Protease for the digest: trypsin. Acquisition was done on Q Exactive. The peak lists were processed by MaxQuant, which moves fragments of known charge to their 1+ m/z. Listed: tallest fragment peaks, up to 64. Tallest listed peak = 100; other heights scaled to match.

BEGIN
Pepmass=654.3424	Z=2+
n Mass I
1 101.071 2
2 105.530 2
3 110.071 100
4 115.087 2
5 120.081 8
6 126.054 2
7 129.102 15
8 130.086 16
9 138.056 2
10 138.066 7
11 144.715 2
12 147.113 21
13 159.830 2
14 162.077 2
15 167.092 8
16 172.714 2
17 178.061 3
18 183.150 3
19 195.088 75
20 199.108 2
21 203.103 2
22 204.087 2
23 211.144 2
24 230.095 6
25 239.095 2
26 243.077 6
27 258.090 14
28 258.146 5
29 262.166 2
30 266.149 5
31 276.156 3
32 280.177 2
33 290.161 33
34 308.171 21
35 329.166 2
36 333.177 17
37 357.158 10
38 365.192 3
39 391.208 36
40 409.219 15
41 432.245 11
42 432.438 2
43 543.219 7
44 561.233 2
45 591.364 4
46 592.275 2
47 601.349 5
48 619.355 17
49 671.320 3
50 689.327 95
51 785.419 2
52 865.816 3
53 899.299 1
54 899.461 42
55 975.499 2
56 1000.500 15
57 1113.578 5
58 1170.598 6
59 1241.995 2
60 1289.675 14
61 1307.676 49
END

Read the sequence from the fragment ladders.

For precursor m/z 654.3424 and charge 2+: neutral mass 1306.670 Da.

Reading the y ions from the C-terminus, with water plus a proton (19.018) as the start:
y1 147.113: +128.095 = K
y2 276.156: +129.043 = E
y3 333.177: +57.021 = G
y4 432.245: +99.068 = V
y5 592.275: +160.030 = C(+57.02)
y6 689.327: +97.052 = P
y8 899.461: +210.134 = a mass that would fit L/I + P
y9 1000.500: +101.039 = T
Subtracting the last y ion from MH+: 307.18 = a stretch that the mass alone does not identify

Series: b; read from: N-terminus; start: a proton (1.007):
b2 195.088: +194.081 = a mass that would fit G + H
b3 308.171: +113.083 = L/I
b4 409.219: +101.048 = T
b6 619.355: +210.136 = a mass that would fit L/I + P
b? 975.499: +356.144 = a stretch that the mass alone does not identify
Subtracting water and the last b ion from MH+: 314.17 = a mass that would fit K + W

Putting the steps together: <gap 194.081>LT<gap 210.136>PC(cam)VGEK. This is not a full sequence. L is written for L/I.

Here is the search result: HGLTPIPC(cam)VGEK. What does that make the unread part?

The gap of 194.081 is HG, calculated 194.080.
The gap of 210.136 is PI, calculated 210.137.
Calculated mass 1306.670 Da; observed 1306.670 Da.

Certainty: 99%
Peak labels: 110.071 -> imm. H; 129.102 -> y1-H2O; 130.086 -> y1-NH3; 147.113 -> y1; 167.092 -> a2; 183.150 -> internal PI-CO; 195.088 -> b2; 199.108 -> internal TP; 211.144 -> internal PI; 230.095 -> internal PC(cam)-CO; 258.090 -> internal PC(cam); 258.146 -> y2-H2O; 276.156 -> y2; 280.177 -> a3; 290.161 -> b3-H2O; 308.171 -> b3; 333.177 -> y3; 357.158 -> internal PC(cam)V; 391.208 -> b4-H2O; 409.219 -> b4; 432.245 -> y4; 543.219 -> internal PC(cam)VGE; 591.364 -> a6; 592.275 -> y5; 601.349 -> b6-H2O; 619.355 -> b6; 671.320 -> y6-H2O; 689.327 -> y6; 899.461 -> y8; 975.499 -> b9; 1000.500 -> y9; 1307.676 -> precursor